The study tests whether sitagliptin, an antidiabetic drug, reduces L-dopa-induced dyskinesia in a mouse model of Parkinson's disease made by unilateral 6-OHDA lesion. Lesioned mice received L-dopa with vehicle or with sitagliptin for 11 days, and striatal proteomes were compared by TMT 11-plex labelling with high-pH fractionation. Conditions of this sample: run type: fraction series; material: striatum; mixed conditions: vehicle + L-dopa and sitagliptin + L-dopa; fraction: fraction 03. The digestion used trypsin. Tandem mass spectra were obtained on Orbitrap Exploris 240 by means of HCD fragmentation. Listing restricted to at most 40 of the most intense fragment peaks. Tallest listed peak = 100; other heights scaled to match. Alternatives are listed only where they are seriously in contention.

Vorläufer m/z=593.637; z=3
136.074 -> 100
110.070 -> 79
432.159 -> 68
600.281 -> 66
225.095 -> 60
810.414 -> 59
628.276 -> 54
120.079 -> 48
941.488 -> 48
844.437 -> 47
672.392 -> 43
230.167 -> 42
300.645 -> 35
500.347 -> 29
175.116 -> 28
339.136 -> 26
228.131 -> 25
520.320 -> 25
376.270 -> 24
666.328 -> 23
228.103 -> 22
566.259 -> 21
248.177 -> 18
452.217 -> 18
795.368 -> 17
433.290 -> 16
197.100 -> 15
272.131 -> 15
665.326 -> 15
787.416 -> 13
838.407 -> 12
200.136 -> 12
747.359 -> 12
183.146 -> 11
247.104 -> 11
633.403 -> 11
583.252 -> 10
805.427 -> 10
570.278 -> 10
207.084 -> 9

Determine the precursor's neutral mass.
Using (m/z − 1.00728) × 3, the mass is 1777.889 Da.

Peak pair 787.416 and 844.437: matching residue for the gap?
The gap comes to 57.021. The residue that fits is glycine (G), residue mass 57.021.

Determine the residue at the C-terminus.
Arginine [R].

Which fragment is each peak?
175.116 y(1); 500.347 y(4); 672.392 y(6); 787.416 y(7); 844.437 y(8); 941.488 y(9); 272.131 b(2); 432.159 b(3); 628.276 b(5); 838.407 b(7); 600.281 a(5); 810.414 a(7)

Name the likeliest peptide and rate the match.
RDC[+57.0215]PVPLPGDGDLLVR
Match confidence: 0.99

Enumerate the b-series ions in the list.
b2, b3, b5 and b7.